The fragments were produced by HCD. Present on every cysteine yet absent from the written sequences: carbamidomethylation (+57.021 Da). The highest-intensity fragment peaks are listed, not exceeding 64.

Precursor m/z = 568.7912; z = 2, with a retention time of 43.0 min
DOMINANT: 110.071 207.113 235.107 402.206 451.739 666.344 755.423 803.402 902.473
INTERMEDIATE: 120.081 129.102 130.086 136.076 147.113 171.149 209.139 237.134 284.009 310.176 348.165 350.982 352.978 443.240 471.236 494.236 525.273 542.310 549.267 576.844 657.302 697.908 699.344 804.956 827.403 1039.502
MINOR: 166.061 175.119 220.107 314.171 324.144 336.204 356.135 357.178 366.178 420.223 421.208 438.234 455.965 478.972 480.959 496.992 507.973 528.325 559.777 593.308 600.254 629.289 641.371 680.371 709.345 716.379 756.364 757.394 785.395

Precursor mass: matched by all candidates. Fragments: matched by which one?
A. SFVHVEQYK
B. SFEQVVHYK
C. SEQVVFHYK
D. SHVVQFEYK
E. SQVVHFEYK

Final answer: A, SFVHVEQYK.

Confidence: very high
Ion assignments:
110.071	imm(H)
120.081	imm(F)
129.102	y(1)-H2O
130.086	y(1)-NH3
136.076	imm(Y)
147.113	y(1)
207.113	a(2)
209.139	internal-VH-CO
235.107	b(2)
237.134	internal-VH
310.176	y(2)
336.204	internal-VHV
348.165	internal-HVE-H2O
357.178	internal-VEQ
366.178	internal-HVE
402.206	y(6) 2+
420.223	y(3)-H2O
421.208	y(3)-NH3
438.234	y(3)
443.240	a(4)
451.739	y(7) 2+
471.236	b(4)
494.236	internal-HVEQ
525.273	y(8) 2+
549.267	y(4)-H2O
666.344	y(5)
699.344	b(6)
785.395	y(6)-H2O
803.402	y(6)
827.403	b(7)
902.473	y(7)